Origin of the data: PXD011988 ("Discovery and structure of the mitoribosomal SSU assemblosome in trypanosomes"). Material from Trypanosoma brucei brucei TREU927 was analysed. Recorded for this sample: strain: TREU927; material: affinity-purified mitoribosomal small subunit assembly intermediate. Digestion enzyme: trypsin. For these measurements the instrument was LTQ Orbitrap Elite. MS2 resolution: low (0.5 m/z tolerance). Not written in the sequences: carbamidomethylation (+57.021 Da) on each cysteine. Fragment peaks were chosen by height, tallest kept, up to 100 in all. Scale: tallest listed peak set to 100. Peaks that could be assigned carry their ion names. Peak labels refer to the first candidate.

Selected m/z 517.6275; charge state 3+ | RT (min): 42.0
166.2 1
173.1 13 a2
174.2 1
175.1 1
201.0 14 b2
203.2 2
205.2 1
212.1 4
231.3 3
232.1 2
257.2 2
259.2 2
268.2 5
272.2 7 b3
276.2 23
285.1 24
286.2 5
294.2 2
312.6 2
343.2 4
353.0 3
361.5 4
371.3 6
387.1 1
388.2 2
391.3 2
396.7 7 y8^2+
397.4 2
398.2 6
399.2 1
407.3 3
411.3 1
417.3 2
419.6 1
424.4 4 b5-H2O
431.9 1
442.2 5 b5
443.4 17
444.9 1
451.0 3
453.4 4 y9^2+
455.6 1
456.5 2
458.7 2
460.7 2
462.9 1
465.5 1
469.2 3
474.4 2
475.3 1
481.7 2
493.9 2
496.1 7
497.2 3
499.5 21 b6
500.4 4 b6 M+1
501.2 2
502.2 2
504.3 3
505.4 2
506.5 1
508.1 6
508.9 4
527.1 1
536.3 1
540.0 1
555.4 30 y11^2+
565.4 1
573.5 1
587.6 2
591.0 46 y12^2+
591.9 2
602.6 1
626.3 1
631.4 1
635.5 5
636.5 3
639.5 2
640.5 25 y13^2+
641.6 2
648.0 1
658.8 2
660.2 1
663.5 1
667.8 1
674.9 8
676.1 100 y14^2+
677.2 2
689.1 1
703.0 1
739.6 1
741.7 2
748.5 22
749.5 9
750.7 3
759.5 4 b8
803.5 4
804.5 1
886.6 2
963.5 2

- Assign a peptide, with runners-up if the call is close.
  SLAVAGFLAPHVPSGK
Probability correct: 0.99
Next best: n/a

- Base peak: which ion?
  The peak at m/z 676.1 comes from y14^2+, that is, the last 14 residues (AVAGFLAPHVPSGK), charge 2+.

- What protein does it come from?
  Uncharacterized protein (Tb05.26K5.20, Q57ZY2), residues 233 to 248.

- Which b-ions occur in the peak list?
  b2, b3, b5, b6 and b8.